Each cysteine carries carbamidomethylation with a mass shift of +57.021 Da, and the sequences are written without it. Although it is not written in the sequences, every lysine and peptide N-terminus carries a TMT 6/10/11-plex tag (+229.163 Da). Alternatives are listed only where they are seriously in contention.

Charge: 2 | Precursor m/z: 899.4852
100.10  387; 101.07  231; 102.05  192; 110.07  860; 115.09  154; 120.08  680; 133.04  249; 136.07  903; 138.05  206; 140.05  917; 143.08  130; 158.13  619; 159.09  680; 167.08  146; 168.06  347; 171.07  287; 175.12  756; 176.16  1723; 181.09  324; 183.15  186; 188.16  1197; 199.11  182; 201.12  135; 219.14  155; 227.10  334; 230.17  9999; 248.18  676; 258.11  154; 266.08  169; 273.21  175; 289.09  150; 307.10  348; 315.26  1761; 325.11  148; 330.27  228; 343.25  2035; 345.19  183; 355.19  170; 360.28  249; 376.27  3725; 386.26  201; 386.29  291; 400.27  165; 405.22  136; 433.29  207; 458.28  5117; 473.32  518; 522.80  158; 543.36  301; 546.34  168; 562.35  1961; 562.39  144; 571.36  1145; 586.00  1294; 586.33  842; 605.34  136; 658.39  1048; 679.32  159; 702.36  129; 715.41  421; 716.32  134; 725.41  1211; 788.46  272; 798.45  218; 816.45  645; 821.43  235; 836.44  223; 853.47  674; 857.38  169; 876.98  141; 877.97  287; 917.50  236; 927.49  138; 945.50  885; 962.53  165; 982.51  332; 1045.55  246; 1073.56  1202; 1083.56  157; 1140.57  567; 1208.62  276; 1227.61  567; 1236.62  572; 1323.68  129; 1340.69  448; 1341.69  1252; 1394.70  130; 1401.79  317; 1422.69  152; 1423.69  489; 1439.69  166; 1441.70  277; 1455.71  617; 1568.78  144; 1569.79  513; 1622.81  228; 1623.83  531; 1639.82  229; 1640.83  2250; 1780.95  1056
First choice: IDLSGTEQYWK - 0.99
Molecular formula: C77[13C]8H130N16[15N]2O24
Theoretical neutral mass: 1796.9714 Da
Share of listed intensity explained: 60%
Bonds covered: 10 of 10
Species: Nematostella vectensis
Measured neutral mass: 1796.956 Da
Order taken from the database: none
Explained peaks: 101.07 is imm. Q, 102.05 is imm. E, 136.07 is imm. Y, 159.09 is imm. W, 201.12 is int. LS, 230.17 is tag ion, 258.11 is int. EQ, 315.26 is a1, 343.25 is b1, 376.27 is y1, 458.28 is b2, 543.36 is a3, 562.35 is y2, 571.36 is b3, 658.39 is b4, 715.41 is b5, 725.41 is y3, 788.46 is a6, 798.45 is b6-H2O, 816.45 is b6, 836.44 is y4-NH3, 853.47 is y4, 917.50 is a7, 927.49 is b7-H2O, 945.50 is b7, 982.51 is y5, 1073.56 is b8, 1083.56 is y6, 1140.57 is y7, 1208.62 is a9, 1227.61 is y8, 1236.62 is b9, 1340.69 is y9, 1394.70 is a10, 1422.69 is b10, 1455.71 is y10

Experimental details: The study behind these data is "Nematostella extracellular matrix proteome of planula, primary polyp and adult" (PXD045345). The sample was sourced from Nematostella vectensis. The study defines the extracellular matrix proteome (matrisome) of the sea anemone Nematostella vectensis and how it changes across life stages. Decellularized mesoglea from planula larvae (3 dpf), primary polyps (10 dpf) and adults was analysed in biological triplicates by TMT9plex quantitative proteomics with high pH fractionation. Recorded for this sample: material: decellularized mesoglea (extracellular matrix). The digestion used trypsin. Spectra were acquired on Q Exactive.